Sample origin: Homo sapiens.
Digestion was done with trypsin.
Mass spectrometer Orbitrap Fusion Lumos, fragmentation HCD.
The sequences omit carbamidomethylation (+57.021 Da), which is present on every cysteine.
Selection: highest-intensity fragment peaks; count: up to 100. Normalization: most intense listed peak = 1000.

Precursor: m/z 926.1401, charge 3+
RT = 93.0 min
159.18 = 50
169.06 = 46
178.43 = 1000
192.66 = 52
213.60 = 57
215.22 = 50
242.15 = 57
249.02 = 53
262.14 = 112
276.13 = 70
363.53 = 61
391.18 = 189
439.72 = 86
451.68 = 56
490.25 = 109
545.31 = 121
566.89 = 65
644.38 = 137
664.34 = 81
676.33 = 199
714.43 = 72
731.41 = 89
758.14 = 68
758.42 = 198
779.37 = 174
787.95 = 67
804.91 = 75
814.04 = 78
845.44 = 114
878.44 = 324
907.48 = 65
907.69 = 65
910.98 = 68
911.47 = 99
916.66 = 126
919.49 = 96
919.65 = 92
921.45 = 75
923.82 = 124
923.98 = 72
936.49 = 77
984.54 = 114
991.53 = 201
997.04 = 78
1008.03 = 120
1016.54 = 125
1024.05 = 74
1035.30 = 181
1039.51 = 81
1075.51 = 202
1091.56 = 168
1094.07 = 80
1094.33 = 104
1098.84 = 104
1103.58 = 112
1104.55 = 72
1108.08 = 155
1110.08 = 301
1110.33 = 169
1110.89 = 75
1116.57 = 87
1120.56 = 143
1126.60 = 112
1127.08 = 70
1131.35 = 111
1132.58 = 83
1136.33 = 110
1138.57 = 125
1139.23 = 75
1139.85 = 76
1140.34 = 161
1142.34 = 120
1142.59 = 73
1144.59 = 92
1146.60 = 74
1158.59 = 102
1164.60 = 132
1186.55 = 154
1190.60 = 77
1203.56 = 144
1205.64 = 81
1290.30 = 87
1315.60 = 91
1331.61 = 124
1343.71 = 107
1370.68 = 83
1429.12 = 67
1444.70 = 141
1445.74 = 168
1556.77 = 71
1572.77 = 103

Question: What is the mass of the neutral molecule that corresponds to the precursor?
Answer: Multiplying (m/z − 1.00728) by 3 gives a neutral mass of 2775.398 Da.

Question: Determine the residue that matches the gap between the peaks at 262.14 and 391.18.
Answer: Observed 129.04, residue mass 129.04, matched to glutamate (E).

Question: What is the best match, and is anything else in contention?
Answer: GLFQVVSGGM[Oxidation]VLQLQQGDQVWVEKD
ID confidence: almost certain, 99%

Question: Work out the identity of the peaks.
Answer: 1075.51 y9, 676.33 y5, 391.18 y3, 1091.56 b11, 1186.55 y10-NH3, 1203.56 y10, 1444.70 y12, 644.38 b6, 1331.61 y11, 545.31 b5, 845.44 b9, 262.14 y2, 490.25 y4, 1572.77 y13, 731.41 b7, 1116.57 y20^2+

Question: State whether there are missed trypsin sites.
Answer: Missed cleavages: 1; C-terminal to K24.

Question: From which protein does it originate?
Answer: Complement C1q subcomponent subunit A (C1QA, P02745), residues 196 to 220.

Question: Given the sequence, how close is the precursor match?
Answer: Computed m/z 926.1373, giving +3.0 ppm error.